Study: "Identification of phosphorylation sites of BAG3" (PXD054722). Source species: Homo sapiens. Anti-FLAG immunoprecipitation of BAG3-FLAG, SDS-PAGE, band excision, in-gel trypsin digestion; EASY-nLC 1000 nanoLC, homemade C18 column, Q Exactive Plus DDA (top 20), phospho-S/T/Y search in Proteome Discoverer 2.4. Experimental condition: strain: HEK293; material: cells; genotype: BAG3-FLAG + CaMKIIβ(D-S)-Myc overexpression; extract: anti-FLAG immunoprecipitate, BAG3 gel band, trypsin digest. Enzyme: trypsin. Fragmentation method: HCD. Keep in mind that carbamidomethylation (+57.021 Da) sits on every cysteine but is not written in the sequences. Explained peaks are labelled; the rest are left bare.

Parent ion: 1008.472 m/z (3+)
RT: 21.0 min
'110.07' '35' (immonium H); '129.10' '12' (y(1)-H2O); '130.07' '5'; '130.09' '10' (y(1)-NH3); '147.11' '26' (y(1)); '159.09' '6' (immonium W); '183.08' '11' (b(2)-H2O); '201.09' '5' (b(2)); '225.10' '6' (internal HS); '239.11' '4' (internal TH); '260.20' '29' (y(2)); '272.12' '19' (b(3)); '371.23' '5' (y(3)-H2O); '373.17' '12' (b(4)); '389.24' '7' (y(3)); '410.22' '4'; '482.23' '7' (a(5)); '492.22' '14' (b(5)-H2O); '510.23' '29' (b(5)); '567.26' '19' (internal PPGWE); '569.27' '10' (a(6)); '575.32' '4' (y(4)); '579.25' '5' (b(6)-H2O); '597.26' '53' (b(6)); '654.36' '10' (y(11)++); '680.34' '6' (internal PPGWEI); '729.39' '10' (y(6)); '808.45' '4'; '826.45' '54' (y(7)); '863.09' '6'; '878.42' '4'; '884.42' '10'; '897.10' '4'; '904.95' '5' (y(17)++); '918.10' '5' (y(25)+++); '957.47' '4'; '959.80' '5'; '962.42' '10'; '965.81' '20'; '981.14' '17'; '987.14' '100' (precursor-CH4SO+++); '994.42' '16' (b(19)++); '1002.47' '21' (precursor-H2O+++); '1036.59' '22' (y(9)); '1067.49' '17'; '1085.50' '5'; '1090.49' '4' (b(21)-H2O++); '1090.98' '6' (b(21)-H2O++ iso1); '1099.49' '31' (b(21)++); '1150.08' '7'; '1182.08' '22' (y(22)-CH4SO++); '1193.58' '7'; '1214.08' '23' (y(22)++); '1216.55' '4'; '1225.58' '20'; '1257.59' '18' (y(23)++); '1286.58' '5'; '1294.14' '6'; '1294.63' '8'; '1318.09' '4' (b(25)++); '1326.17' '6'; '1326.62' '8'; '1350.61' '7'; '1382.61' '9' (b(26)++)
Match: (ac)-SAATHSPM(ox)M(ox)QVASGNGDRDPLPPGWEIK (confident)
Calculated monoisotopic mass: 3022.3913 Da | Intensity explained: 78% | Backbone bonds with an ion: 14 of 27 | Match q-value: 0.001 | Taxon: Homo sapiens | Observed mass: 3022.394 Da | Order not shown by the fragments: S1-A2, P7-V11, A12-D17, R18-D19, P20-L21, P23-G24